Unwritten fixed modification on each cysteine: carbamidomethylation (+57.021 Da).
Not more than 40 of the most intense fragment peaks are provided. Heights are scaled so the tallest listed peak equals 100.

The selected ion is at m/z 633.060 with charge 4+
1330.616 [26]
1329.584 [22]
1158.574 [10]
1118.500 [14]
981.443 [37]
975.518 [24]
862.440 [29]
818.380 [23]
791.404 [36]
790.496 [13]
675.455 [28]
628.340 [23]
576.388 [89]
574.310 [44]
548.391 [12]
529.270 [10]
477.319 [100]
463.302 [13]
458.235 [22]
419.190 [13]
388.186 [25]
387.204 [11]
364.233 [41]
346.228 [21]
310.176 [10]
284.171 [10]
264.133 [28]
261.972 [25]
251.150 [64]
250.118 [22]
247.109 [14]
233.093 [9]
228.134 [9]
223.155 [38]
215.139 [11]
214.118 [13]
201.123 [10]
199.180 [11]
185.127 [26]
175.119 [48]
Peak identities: [(477.319, "b4+"), (576.388, "b5+"), (251.150, "b2+"), (175.119, "y1+"), (574.310, "y4+"), (364.233, "b3+"), (223.155, "a2+"), (981.443, "y7+"), (675.455, "b6+"), (818.380, "y6+"), (346.228, "b3-H2O+"), (1118.500, "y8+"), (214.118, "int. VN"), (548.391, "a5+")]
Possible peptides:
- HLILVVNYSCPNHYEDYVHR selected as M+1 | 90%
From protein: Probable ATP-dependent RNA helicase DDX46 (DDX46, Q7L014)
Organism: Homo sapiens
Neutral mass: 2528.211 Da (M+1 peak)
Order not shown by the fragments: H1-L2, N7-N12, E15-D16, Y17-H19

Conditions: Sample species: Homo sapiens. Sample conditions: method: SILAC spike-in standard, Q Exactive LC-MS/MS. The proteins underwent trypsin digestion. Fragmentation mode: HCD.